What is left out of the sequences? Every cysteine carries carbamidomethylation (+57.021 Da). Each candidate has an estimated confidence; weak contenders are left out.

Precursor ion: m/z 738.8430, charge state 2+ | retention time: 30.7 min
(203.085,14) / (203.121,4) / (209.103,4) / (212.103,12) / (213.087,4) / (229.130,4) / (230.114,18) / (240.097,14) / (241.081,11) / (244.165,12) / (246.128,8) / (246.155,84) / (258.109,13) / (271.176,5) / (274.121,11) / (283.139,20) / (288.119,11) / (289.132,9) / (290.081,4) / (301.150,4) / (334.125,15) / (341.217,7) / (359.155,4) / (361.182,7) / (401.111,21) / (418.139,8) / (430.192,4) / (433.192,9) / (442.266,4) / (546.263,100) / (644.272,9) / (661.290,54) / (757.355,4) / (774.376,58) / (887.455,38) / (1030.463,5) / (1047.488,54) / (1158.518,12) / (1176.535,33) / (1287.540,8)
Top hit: ATQECLLDGQDAR [secure, 99%]
Modifications: only the fixed ones | Chemical formula: C58H97N19O24S | Explained intensity: 79% | Bond coverage: 8 of 12 | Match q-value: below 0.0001 | Protein match: Uncharacterized protein (LMXM_04_0690, E9AK52) | Residues: 653-665 | Taxon: Leishmania mexicana | Precursor neutral mass: 1475.671 Da
Peak identities: 546.263 = y5 | 246.155 = y2 | 774.376 = y7 | 1047.488 = y9 | 661.290 = y6 | 887.455 = y8 | 1176.535 = y10 | 283.139 = b3-H2O | 230.114 = TQ internal | 240.097 = QE-H2O internal | 258.109 = QE internal | 212.103 = TQ-H2O internal | 1158.518 = y10-H2O | 274.121 = CL internal | 246.128 = CL-CO internal | 418.139 = QEC internal | 361.182 = y3 | 1030.463 = y9-NH3 | 430.192 = b4 | 301.150 = b3 | 359.155 = TQE internal | 229.130 = y2-NH3 | 290.081 = EC internal

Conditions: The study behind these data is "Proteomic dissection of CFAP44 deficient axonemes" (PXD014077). Source species: Leishmania mexicana MHOM/GT/2001/U1103. The sample: strain: MHOM/GT/2001/U1103 Cas9 T7; material: flagellar skeletons (axonemes) of promastigotes; genotype: parental (Cas9 T7); extract: detergent- and salt-insoluble flagellar skeleton fraction. Cleaved with trypsin. Fragmentation by HCD; spectra measured on Q Exactive.